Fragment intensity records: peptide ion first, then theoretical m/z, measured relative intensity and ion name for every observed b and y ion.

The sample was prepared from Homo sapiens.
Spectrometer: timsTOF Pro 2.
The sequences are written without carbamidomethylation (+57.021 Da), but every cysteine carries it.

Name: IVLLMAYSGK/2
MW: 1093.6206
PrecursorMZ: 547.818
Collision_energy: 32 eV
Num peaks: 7
291.166 51 y3+
454.230 58 y4+
525.267 56 y5+
656.307 79 y6+
769.391 100 y7+
882.475 83 y8+
981.544 73 y9+

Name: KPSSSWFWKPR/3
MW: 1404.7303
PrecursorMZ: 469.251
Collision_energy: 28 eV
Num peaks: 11
400.267 58 y3+
547.283 100 y8++
586.346 66 y4+
590.799 56 y9++
616.317 31 b10++
639.325 41 y10++
733.414 50 y5+
820.399 72 b7+
1006.478 84 b8+
1093.558 54 y8+
1180.590 36 y9+

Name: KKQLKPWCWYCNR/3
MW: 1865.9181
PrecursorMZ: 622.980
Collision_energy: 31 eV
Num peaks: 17
289.162 68 y2+
362.247 59 b6++
449.193 74 y3+
455.287 73 b7++
479.687 100 y6++
498.340 33 b4+
612.256 78 y4+
621.253 81 y8++
626.435 19 b5+
685.300 35 y9++
798.335 89 y5+
869.919 92 y12++
958.366 68 y6+
1144.445 57 y7+
1241.498 35 y8+
1369.593 43 y9+
1482.677 32 y10+

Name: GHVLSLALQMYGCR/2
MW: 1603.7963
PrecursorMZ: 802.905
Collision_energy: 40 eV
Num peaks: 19
294.156 38 b3+
392.171 66 y3+
407.240 100 b4+
494.272 81 b5+
555.234 54 y4+
607.356 47 b6+
678.393 84 b7+
686.275 36 y5+
791.477 68 b8+
814.333 60 y6+
919.536 53 b9+
927.418 74 y7+
998.455 53 y8+
1050.576 97 b10+
1111.539 57 y9+
1198.571 81 y10+
1213.640 18 b11+
1311.655 48 y11+
1410.723 25 y12+

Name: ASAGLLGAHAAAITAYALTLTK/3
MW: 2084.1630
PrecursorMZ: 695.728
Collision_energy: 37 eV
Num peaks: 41
287.135 37 b4+
361.245 59 y3+
400.219 30 b5+
405.242 4 y7++
425.233 69 b10++
460.751 70 b11++
462.292 21 y4+
491.284 38 y9++
496.270 52 b12++
513.303 33 b6+
552.812 33 b13++
570.325 38 b7+
575.376 19 y5+
603.336 31 b14++
638.854 13 b15++
641.362 11 b8+
646.413 97 y6+
722.912 43 y14++
755.904 45 b17++
758.430 31 y15++
778.421 23 b9+
786.941 76 y16++
809.477 54 y7+
843.483 100 y17++
849.458 38 b10+
880.514 38 y8+
900.025 38 y18++
919.512 39 b20++
920.495 50 b11+
928.536 61 y19++
964.054 38 y20++
981.562 64 y9+
991.532 29 b12+
1007.570 65 y21++
1094.646 16 y10+
1104.616 29 b13+
1165.683 16 y11+
1205.664 44 b14+
1236.720 10 y12+
1276.701 10 b15+
1307.757 22 y13+

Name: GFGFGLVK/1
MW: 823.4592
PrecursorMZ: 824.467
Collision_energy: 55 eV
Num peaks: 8
409.187 94 b4+
416.287 50 y4+
466.208 65 b5+
563.355 47 y5+
579.293 27 b6+
620.377 100 y6+
678.361 56 b7+
767.445 35 y7+

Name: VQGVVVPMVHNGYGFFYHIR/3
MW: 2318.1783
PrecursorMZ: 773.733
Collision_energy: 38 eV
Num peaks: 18
285.156 68 b3+
384.224 78 b4+
483.293 68 b5+
580.288 94 y9++
588.325 59 y4+
637.309 100 y10++
705.839 71 y11++
755.373 57 y12++
869.420 72 y14++
918.954 70 y15++
939.484 46 y7+
968.488 71 y16++
1018.022 17 y17++
1046.533 57 y18++
1102.547 72 y8+
1159.568 75 y9+
1273.611 42 y10+
1410.670 76 y11+

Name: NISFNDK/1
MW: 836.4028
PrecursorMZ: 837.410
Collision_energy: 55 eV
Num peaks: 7
315.166 65 b3+
376.183 68 y3+
462.235 32 b4+
523.251 52 y4+
610.283 100 y5+
691.305 68 b6+
723.367 37 y6+